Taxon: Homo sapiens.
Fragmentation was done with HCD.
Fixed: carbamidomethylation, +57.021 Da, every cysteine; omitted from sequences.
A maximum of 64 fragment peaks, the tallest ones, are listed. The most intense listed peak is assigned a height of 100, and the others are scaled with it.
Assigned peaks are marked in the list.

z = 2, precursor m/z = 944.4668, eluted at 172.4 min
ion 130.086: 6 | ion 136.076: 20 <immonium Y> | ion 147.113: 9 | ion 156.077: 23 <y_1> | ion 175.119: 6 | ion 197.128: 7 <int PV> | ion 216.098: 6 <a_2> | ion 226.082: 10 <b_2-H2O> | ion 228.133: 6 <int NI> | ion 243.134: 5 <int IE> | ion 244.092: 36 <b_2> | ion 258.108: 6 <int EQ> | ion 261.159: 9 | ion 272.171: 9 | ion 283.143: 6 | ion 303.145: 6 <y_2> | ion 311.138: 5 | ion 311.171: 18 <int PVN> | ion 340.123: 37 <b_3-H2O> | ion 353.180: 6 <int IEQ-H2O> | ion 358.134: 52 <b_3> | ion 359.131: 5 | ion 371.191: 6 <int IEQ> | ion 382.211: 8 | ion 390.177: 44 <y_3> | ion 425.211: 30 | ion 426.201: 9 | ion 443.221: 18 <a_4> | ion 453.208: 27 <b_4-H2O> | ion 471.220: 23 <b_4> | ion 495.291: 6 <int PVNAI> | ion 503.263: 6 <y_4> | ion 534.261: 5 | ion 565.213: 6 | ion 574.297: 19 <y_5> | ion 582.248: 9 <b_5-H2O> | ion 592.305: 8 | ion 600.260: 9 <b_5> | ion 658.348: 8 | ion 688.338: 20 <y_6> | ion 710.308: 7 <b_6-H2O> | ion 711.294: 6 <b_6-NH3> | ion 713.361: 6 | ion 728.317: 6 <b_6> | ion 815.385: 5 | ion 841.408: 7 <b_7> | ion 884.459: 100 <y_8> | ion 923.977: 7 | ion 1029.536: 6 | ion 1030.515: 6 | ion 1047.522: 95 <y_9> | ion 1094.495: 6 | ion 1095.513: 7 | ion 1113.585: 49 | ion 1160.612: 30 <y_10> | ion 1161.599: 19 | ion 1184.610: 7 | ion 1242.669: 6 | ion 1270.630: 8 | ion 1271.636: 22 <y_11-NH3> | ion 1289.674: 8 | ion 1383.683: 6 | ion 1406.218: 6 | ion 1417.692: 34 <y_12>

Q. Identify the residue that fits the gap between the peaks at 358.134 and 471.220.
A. The residue matching the gap of 113.086 is leucine or isoleucine (L/I), residue mass 113.084.

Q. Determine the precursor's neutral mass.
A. First m/z − 1.00728, then × 2: 1886.919 Da.

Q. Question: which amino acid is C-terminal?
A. It is histidine (H).

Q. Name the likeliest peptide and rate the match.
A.
  ENNIEQIYPVNAISFH 99%

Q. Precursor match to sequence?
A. Computed m/z 944.4654, giving +1.5 ppm error.